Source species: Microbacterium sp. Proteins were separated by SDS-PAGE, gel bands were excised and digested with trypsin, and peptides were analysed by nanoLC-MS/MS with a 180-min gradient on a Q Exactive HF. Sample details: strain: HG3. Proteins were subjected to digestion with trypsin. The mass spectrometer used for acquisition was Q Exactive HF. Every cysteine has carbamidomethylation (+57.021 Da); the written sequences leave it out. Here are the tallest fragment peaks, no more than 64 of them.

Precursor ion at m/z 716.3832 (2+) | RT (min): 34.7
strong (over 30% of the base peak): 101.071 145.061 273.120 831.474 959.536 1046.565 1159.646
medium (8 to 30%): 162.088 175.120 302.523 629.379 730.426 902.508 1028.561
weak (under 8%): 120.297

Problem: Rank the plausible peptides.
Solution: SGQLSGATTAGAAALR
Certainty: very strong

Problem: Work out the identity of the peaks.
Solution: 1046.565 y12, 101.071 imm(Q), 273.120 b3, 959.536 y11, 831.474 y9, 1159.646 y13, 145.061 b2, 175.120 y1, 730.426 y8, 629.379 y7, 902.508 y10, 1028.561 y12-H2O

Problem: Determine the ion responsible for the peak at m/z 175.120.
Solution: The peak at m/z 175.120 is the ion y1, which here means the last residue (R), charge 1+.

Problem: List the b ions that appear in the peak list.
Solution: b2 and b3.

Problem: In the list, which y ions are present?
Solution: y1, y7, y8, y9, y10, y11, y12 and y13.